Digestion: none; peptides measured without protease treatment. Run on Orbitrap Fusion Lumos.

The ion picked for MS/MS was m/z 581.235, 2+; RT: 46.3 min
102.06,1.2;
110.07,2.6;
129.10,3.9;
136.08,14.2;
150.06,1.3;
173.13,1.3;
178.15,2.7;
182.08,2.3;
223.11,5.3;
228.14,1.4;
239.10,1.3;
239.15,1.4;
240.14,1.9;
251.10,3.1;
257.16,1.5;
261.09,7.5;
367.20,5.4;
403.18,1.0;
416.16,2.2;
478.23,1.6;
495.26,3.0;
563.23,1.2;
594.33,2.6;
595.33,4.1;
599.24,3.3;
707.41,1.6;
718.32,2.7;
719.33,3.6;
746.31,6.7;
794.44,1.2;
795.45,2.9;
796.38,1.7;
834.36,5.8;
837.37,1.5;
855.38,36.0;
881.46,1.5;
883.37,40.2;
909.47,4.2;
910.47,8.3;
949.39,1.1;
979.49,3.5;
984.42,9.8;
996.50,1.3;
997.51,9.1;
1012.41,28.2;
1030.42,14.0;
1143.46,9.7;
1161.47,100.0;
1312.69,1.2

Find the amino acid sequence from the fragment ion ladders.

Precursor m/z 581.235 at 2+ works out to 1160.455 Da neutral mass.

Start at 19.018 (water plus a proton) and follow the y series from the C-terminus:
y1 150.06: +131.04 = M
y3 416.16: +266.10 = a gap that could be E + H
y4 563.23: +147.07 = F
y5 719.33: +156.10 = R
y6 834.36: +115.03 = D
y7 949.39: +115.03 = D
Mass difference, last y ion to MH+: 212.07 = a gap that could be D + P

b ladder (N-terminus first), start = proton (1.007):
b ion 599.24: +598.23 = a stretch of undetermined residues
b ion 746.31: +147.07 = F
b ion 883.37: +137.06 = H
b ion 1012.41: +129.04 = E
From the last b ion to the whole peptide (MH+ - H2O): 131.04 = M

These singly charged ions give only part of the sequence: [gap 212.07]DDRFHEM.

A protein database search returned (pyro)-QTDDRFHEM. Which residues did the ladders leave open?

212.07 Da is (pyro)-QT, whose residues add up to 212.080.
The whole peptide comes to 1160.456 Da, against 1160.455 measured.

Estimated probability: 99%
Ions assigned:
- imm E, 102.06
- imm H, 110.07
- y(1), 150.06
- y(2)-H2O, 261.09
- y(3), 416.16
- y(4), 563.23
- b(5), 599.24
- a(6), 718.32
- y(5), 719.33
- b(6), 746.31
- y(6), 834.36
- a(7), 855.38
- b(7), 883.37
- y(7), 949.39
- a(8), 984.42
- b(8), 1012.41
- precursor, 1161.47
Apparently also in the isolation window: YSDSLVQKGY, 2+, precursor 580.29. Ions: y(1) 182.08, y(2) 239.10, b(2) 251.10, y(3) 367.20, y(4) 495.26, y(5) 594.33, y(6) 707.41, y(7) 794.44, y(8) 909.47, y(9) 996.50